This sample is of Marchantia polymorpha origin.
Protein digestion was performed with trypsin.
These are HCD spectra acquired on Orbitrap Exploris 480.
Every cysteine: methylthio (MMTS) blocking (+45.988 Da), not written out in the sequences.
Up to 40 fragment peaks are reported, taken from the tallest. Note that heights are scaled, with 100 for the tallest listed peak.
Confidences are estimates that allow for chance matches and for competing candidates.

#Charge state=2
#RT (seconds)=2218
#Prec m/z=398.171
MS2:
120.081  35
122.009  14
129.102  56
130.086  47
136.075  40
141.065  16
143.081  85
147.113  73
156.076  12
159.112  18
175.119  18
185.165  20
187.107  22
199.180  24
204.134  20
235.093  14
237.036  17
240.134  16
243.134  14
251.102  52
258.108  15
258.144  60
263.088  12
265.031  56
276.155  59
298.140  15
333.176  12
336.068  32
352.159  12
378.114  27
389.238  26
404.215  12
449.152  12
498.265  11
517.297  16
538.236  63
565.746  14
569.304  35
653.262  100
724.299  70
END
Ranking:
1. AADCLEK 0.99
Chemical formula: C31H54N8O12S2 | Calculated mass: 794.3303 Da | Measured neutral mass: 794.327 Da | Order taken from the database: none
Explained peaks:
- y(5), 653.262
- b(2), 143.081
- y(1), 147.113
- y(6), 724.299
- y(4), 538.236
- y(2)-H2O, 258.144
- y(2), 276.155
- internal-DC, 265.031
- y(1)-H2O, 129.102
- y(1)-NH3, 130.086
- internal-ADC, 336.068
- internal-DCL, 378.114
- y(3), 389.238
- internal-DC-CO, 237.036
- b(3), 258.108
- internal-LE, 243.134
- internal-CL-CO, 235.093
- internal-CL, 263.088
- internal-ADCL, 449.152